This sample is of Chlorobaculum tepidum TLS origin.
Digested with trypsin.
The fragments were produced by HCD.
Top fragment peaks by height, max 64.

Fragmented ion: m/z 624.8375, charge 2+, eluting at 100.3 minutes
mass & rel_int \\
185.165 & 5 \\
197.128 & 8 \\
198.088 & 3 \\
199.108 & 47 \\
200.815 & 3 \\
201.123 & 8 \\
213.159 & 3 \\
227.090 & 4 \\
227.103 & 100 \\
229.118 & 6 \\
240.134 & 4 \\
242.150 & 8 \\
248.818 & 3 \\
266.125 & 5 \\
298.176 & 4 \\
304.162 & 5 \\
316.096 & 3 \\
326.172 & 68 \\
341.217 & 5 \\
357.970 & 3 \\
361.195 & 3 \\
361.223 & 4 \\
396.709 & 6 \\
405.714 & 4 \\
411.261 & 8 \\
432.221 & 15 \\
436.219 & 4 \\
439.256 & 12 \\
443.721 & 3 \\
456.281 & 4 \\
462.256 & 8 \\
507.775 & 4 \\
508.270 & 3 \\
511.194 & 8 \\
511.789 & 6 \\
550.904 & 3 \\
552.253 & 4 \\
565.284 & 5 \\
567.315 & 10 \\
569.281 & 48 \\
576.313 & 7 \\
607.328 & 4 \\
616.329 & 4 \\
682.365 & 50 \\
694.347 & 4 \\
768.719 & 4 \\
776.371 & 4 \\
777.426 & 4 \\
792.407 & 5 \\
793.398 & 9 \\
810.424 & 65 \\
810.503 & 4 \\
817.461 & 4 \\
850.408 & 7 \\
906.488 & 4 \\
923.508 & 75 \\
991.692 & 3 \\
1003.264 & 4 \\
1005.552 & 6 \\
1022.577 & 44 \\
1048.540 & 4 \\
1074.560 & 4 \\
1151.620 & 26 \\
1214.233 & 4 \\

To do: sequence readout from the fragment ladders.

At charge 2+, a precursor m/z of 624.8375 gives a neutral mass of 1247.660 Da.

For the y series, read from the C-terminus and start from water plus a proton (19.018):
y2 304.162: +285.144 = tentatively E + R, or V + W, order unknown
y3 432.221: +128.059 = Q
y4 569.281: +137.060 = H
y5 682.365: +113.084 = L/I
y6 810.424: +128.059 = Q
y7 923.508: +113.084 = L/I
y8 1022.577: +99.069 = V
y9 1151.620: +129.043 = E
Delta mass, final y ion to intact peptide (MH+): 97.05 = P

We read the b series from the N-terminus, starting from a proton (1.007):
b2 227.103: +226.096 = tentatively E + P, order unknown
b3 326.172: +99.069 = V
b4 439.256: +113.084 = L/I
b5 567.315: +128.059 = Q
b7 817.461: +250.146 = tentatively H + L/I, order unknown
b9 1074.560: +257.099 = tentatively A + W, or E + Q, order unknown
Whole peptide (MH+, less water) minus the last b ion: 156.10 = R

From b 1074.560, y 304.162 and the neutral mass: 129.05 = E

matched_peptide = PEVLQLHQER; calculated_mass = 1247.662 Da. Caveat: nothing in these steps tells L from I.

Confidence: almost certain
Peak assignments:
internal VL-28: 185.165
a2: 199.108
internal EV-28: 201.123
internal VL: 213.159
b2: 227.103
internal EV: 229.118
internal LQ: 242.150
internal HQ: 266.125
a3: 298.176
y2: 304.162
b3: 326.172
internal VLQ: 341.217
y6-18(2+): 396.709
y6(2+): 405.714
a4: 411.261
y3: 432.221
b4: 439.256
y7(2+): 462.256
y8(2+): 511.789
y4-17: 552.253
b5: 567.315
y4: 569.281
y9(2+): 576.313
parent-17(2+): 616.329
y5: 682.365
y6-18: 792.407
y6-17: 793.398
y6: 810.424
b7: 817.461
y7-17: 906.488
y7: 923.508
y8-17: 1005.552
y8: 1022.577
b9: 1074.560
y9: 1151.620